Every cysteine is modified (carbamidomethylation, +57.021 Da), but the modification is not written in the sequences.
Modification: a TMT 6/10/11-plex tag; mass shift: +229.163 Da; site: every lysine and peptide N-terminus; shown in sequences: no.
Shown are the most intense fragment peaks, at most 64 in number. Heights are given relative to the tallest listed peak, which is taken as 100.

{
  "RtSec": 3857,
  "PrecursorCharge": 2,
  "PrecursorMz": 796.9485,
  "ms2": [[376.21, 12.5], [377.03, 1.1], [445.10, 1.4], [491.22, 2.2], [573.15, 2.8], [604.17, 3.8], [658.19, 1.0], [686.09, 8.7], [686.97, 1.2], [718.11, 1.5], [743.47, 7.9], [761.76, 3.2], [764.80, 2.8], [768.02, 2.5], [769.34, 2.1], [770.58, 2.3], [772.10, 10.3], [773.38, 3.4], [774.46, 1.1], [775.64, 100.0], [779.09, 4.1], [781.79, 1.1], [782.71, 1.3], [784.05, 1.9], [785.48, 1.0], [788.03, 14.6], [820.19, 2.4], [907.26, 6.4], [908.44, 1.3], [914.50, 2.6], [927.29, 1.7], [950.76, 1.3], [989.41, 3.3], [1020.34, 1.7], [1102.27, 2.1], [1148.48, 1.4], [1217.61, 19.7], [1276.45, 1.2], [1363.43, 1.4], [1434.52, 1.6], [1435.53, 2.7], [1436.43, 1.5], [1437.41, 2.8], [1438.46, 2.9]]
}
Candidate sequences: {"SQQLSSELDK": "very strong, 99%"}
Calculated mass: 1591.8823 Da
Precursor error: +0.1 ppm
Intensity explained: 34%
Residues whose order the peaks leave open: S1-Q3, S6-E7
Peak annotations: y1 (376.21) | y1 iso1 (377.03) | y2 (491.22) | b3 (573.15) | y3 (604.17) | b4 (686.09) | b4 iso1 (686.97) | b5 (773.38) | b5 iso1 (774.46) | precursor-H2O++ (788.03) | y5 (820.19) | y6 (907.26) | y6 iso1 (908.44) | b7 (989.41) | b8 (1102.27) | b9 (1217.61)

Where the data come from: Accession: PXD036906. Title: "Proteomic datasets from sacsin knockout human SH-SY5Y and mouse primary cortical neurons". The analysed material came from Mus musculus. Lysates acetone precipitated, reduced, alkylated, trypsin digested, TMT labelled and mixed, high pH reversed-phase fractionated into 24 concatenated fractions; nanoLC C18 on Orbitrap Fusion Lumos in SPS-MS3 mode. Proteins were proteolysed with trypsin. Fragmentation mode: CID. Fragments were measured at unit resolution, so match them within 0.5 m/z.